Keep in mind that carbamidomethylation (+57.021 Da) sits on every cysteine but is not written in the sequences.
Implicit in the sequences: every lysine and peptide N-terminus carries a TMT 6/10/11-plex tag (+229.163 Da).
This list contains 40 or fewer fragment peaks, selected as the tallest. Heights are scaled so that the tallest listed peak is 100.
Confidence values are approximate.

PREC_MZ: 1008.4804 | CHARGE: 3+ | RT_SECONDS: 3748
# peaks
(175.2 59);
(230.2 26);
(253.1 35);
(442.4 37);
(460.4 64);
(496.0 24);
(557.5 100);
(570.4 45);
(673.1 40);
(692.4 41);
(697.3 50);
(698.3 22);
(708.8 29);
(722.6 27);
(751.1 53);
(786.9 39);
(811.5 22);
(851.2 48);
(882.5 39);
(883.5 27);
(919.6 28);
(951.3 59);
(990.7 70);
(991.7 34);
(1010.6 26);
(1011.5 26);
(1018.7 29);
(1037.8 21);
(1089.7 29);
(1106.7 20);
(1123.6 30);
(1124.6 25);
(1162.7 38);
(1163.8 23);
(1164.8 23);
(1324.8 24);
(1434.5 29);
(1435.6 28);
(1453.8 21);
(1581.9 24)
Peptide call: GSGRPEGGADSSGVGAEAELQANPFYDR - good, 90%
Modifications: only the fixed ones
Error: -0.9 ppm
Backbone bonds with an ion: 12 of 27
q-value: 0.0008
Source protein: ATP synthase mitochondrial F1 complex assembly factor 1 (ATPAF1, Q5TC12)
Residues: 52-79
Organism: Homo sapiens
Order not fixed by the main ion series: G1-D10, S11-G13, A18-E19, P24-D27
Ions assigned: 175.2 y1 | 697.3 y5 | 811.5 y6 | 882.5 y7 | 1010.6 y8 | 1123.6 y9 | 557.5 b10++ | 673.1 b13++ | 722.6 b14++ | 751.1 b15++ | 786.9 b16++ | 851.2 b17++ | 951.3 b19++ | 570.4 b4-NH3 | 698.3 y5 isotope | 883.5 y7 isotope | 1124.6 y9 isotope

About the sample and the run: The sample was prepared from Homo sapiens. Cleavage enzyme: trypsin. Recorded with HCD fragmentation (instrument: Orbitrap Fusion). MS2 resolution: low (0.5 m/z tolerance).